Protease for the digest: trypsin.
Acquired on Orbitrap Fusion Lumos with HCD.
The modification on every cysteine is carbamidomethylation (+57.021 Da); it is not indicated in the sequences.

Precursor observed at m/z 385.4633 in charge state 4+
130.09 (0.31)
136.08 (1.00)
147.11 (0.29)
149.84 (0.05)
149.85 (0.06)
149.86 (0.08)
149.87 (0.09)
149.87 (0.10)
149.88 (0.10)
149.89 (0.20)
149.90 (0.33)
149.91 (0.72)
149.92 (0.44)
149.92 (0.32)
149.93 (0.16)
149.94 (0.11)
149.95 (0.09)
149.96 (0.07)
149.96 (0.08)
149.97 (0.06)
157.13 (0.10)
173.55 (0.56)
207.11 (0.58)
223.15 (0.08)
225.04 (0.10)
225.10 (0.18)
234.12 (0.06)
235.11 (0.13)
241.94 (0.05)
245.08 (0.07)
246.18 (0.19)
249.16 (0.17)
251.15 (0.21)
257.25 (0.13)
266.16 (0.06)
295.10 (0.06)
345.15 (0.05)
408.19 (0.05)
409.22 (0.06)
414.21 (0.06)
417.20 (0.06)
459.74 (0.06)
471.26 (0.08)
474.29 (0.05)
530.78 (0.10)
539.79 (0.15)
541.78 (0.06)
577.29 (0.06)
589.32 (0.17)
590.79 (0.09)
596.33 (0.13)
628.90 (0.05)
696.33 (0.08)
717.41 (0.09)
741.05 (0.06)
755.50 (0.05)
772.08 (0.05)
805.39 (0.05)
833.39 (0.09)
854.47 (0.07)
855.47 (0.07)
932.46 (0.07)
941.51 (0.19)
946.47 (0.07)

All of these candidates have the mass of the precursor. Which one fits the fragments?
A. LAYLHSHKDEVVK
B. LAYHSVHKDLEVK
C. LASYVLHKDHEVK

Option A. Totals of matched b and y ions: 10 for A, 3 for B and 2 for C.

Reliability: 99%
Fragment matches:
130.09  y1-NH3
136.08  immonium Y
147.11  y1
157.13  a2
246.18  y2
414.21  internal YLH
471.26  y8 2+
474.29  y4
530.78  y9-H2O 2+
539.79  y9 2+
589.32  y5
596.33  y10 2+
717.41  y6
854.47  y7
855.47  y7 iso1
941.51  y8